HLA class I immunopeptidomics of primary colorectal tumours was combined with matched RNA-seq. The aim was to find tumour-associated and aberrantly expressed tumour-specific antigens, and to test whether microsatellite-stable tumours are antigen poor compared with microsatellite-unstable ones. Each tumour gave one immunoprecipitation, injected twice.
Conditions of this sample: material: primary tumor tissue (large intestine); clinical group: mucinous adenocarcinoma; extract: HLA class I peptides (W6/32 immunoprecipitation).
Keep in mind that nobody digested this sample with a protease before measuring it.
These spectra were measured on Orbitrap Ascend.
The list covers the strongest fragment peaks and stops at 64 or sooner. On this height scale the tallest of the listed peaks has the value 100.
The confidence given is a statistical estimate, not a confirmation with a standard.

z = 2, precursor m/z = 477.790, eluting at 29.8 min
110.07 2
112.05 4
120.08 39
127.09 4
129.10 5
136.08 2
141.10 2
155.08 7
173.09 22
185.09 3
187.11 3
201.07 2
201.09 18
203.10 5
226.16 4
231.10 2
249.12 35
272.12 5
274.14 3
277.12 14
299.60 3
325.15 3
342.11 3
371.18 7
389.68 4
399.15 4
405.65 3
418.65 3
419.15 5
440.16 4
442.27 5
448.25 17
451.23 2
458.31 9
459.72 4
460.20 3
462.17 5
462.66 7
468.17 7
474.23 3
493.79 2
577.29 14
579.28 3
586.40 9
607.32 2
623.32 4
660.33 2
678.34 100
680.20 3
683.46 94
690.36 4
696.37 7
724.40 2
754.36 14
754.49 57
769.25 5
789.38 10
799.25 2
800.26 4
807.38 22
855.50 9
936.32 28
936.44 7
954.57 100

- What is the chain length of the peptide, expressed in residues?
  The peptide is 9 residues long.

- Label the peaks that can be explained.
  173.09 → a_2
201.09 → b_2
272.12 → b_3
442.27 → y_8 2+
458.31 → y_4
586.40 → y_5
683.46 → y_6
754.49 → y_7
954.57 → prec

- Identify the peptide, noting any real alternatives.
  AEAPKARLV
Assignment confidence: 99%

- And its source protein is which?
  CXADR-like membrane protein (CLMP, Q9H6B4), residues 277 to 285.

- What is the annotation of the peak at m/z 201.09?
  The peak at m/z 201.09 is b_2: the first 2 residues (AE), charge 1+.

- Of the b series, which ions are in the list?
  b2 and b3.

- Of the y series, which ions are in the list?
  y4, y5, y6, y7 and y8.